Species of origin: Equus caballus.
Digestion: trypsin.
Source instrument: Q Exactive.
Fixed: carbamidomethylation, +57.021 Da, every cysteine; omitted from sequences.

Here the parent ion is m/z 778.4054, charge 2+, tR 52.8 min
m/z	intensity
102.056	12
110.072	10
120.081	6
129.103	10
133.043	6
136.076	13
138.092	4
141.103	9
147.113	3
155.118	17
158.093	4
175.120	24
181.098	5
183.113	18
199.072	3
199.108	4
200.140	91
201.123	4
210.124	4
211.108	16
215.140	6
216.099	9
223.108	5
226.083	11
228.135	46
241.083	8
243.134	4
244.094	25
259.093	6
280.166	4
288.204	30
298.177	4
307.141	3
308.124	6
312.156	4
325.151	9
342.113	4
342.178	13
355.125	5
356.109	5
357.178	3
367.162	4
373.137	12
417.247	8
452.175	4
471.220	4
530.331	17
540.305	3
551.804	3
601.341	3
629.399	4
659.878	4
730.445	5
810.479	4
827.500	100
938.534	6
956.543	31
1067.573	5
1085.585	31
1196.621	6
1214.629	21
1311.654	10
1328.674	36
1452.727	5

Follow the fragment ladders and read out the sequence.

The precursor appears at m/z 778.4054 with charge 2+; its neutral mass is 1554.796 Da.

Here is the y series, read from the C-terminus and starting from water plus a proton (19.018):
y1 175.120: +156.102 = R
y2 288.204: +113.084 = L/I
y3 417.247: +129.043 = E
y4 530.331: +113.084 = L/I
y5 629.399: +99.068 = V
y6 730.445: +101.046 = T
y7 827.500: +97.055 = P
y8 956.543: +129.043 = E
y9 1085.585: +129.042 = E
y10 1214.629: +129.044 = E
y11 1328.674: +114.045 = N
From the final y ion to the full peptide (MH+): 227.13 = a gap, perhaps A + R, or L/I + N, or Q + V

b ions in order from the N-terminus, measured from a proton (1.007):
b2 228.135: +227.128 = a gap, perhaps A + R, or L/I + N, or Q + V
b3 342.178: +114.043 = N
b4 471.220: +129.042 = E

Together the steps give [gap 227.128]NEEEPTVLELR, with each open stretch written as its mass. L stands for leucine or isoleucine, which have the same mass.

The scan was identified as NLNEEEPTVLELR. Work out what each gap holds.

227.128 = NL (calculated 227.127)
Whole peptide: calculated 1554.789 Da, measured 1554.796.

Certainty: near certain, 99%
Labelled peaks:
imm E: 102.06
y1-NH3: 158.09
y1: 175.12
PT-H2O internal: 181.10
TV-H2O internal: 183.11
PT internal: 199.11
a2: 200.14
TV internal: 201.12
b2-H2O: 210.12
b2-NH3: 211.11
LE-CO internal: 215.14
NE-CO internal: 216.10
NE-H2O internal: 226.08
b2: 228.14
EE-H2O internal: 241.08
LE internal: 243.13
NE internal: 244.09
EE internal: 259.09
PTV-H2O internal: 280.17
y2: 288.20
PTV internal: 298.18
b3-NH3: 325.15
b3: 342.18
NEE-H2O internal: 355.13
LNE internal: 357.18
NEE internal: 373.14
y3: 417.25
b4: 471.22
y4: 530.33
PTVLE internal: 540.31
y5: 629.40
y6: 730.45
y7-NH3: 810.48
y7: 827.50
y8-H2O: 938.53
y8: 956.54
y9-H2O: 1067.57
y9: 1085.59
y10-H2O: 1196.62
y10: 1214.63
y11-NH3: 1311.65
y11: 1328.67